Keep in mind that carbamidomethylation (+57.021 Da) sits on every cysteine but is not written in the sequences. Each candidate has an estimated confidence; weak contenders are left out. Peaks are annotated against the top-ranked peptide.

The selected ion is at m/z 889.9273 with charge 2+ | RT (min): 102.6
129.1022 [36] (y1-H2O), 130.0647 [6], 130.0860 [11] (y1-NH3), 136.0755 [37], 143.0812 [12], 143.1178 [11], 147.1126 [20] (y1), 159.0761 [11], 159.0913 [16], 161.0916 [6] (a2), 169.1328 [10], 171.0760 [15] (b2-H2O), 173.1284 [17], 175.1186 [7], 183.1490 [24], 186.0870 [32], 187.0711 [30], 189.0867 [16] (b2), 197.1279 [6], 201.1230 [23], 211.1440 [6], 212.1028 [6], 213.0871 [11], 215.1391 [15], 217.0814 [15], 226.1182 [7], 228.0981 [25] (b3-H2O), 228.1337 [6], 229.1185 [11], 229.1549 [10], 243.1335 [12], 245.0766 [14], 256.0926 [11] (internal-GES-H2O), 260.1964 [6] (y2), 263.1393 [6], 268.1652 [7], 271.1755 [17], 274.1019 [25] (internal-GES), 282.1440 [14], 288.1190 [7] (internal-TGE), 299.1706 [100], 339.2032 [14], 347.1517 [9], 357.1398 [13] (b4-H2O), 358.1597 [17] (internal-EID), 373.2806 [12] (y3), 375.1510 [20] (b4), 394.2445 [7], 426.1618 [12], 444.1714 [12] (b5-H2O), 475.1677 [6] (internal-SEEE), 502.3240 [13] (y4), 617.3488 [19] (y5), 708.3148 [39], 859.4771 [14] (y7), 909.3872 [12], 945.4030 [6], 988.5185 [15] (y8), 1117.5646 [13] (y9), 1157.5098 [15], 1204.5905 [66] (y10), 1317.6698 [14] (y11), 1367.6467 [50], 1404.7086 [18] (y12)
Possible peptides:
- STGESISEEEIDELLK [confident, 99%]
Mods: none; Molecular formula: C74H123N17O33; Calculated monoisotopic mass: 1777.8469 Da; Precursor mass error: -3.9 ppm; Matched intensity: 39%; Cleavages seen: 12 of 15; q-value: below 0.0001; Neutral mass: 1777.840 Da
Another precursor seems to contribute: QGLLPLTFSNPADYDK [z=2] - 186.0870 b2, 299.1706 b3, 708.3148 y6, 1157.5098 y10, 1367.6467 y12

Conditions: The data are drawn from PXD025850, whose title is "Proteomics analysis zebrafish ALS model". The specimen is from Danio rerio. The sample: material: whole larvae; time: 6 days post fertilization. Digestion enzyme: trypsin. MS used: Q Exactive.